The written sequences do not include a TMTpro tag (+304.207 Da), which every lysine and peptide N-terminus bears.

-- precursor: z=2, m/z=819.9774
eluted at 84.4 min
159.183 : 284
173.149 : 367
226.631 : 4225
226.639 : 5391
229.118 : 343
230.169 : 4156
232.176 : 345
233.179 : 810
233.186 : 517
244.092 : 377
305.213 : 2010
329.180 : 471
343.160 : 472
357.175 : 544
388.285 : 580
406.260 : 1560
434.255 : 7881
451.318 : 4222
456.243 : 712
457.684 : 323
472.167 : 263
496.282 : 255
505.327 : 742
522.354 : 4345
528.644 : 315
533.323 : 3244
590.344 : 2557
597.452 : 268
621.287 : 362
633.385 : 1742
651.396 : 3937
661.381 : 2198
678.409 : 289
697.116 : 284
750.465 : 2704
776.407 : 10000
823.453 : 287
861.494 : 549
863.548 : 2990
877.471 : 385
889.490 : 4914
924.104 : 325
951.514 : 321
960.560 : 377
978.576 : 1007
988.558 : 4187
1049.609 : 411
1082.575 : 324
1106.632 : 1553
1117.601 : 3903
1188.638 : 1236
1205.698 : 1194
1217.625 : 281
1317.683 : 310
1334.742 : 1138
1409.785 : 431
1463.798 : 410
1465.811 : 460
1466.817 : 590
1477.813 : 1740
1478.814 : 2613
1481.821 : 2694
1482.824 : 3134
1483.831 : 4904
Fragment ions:
451.318 → y(1)
522.354 → y(2)
651.396 → y(3)
750.465 → y(4)
863.548 → y(5)
978.576 → y(6)
1049.609 → y(7)
1106.632 → y(8)
1205.698 → y(9)
434.255 → b(1)
533.323 → b(2)
590.344 → b(3)
661.381 → b(4)
776.407 → b(5)
889.490 → b(6)
988.558 → b(7)
1117.601 → b(8)
1188.638 → b(9)
633.385 → y(3)-H2O
960.560 → y(6)-H2O
406.260 → a(1)
505.327 → a(2)
861.494 → a(6)
229.118 → internal-DL
244.092 → internal-GAD
343.160 → internal-VGAD
357.175 → internal-GADL
305.213 → whole tag
Best hit: EVGADLVEAK
Confidence in the match: 99%
Also possible: nothing close
Cleavages seen: 9 of 9
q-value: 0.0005
Protein: AMP deaminase 1 (Ampd1, Q3V1D3)
Taxon: Mus musculus
Order taken from the database: none

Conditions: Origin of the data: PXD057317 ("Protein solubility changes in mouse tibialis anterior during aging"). Species: Mus musculus. Sample details: material: tibialis anterior muscle; fraction: 54. Digestion was done with trypsin. Data were collected with HCD fragmentation on Orbitrap Exploris 480.